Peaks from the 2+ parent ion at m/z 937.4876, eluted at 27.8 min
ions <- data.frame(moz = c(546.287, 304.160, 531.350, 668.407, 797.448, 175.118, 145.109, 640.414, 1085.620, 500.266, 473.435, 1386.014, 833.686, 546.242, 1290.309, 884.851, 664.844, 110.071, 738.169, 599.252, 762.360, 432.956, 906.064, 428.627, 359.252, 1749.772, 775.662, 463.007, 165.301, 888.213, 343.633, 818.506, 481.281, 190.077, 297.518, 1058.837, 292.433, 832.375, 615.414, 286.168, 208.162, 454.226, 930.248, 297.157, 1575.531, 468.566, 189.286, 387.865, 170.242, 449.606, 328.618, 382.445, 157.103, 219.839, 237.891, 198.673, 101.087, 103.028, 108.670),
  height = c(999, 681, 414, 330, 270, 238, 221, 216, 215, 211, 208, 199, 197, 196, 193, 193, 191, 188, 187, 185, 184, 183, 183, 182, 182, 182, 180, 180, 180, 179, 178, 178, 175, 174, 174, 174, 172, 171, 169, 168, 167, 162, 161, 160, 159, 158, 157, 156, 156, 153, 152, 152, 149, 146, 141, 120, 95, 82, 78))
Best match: [iTRAQ4plex]-NK[iTRAQ4plex]HEAMITDLEER
How sure: high
Modified residues: an iTRAQ 4-plex tag on the N-terminus and an iTRAQ 4-plex tag on K2 | Calculated monoisotopic mass: 1872.9607 Da | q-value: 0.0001 | Protein match: Myosin-9 (MYH9, P35579) | Position in protein: 1023-1035 | Organism: Homo sapiens
Matched peaks: 110.071 -> Imm-H, 145.109 -> whole tag, 175.118 -> y1, 304.160 -> y2, 500.266 -> b6^2, 531.350 -> b2, 546.287 -> y4, 640.414 -> a3, 664.844 -> b9^2, 668.407 -> b3, 762.360 -> y6, 797.448 -> b4

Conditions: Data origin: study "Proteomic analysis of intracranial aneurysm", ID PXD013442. The sample was sourced from Homo sapiens. Sample details: material: brain vessel tissue; groups in itraq mix: control and three intracranial aneurysm subgroups (pooled). Protease used: trypsin. The instrument in this experiment was LTQ Orbitrap; ions were fragmented by HCD.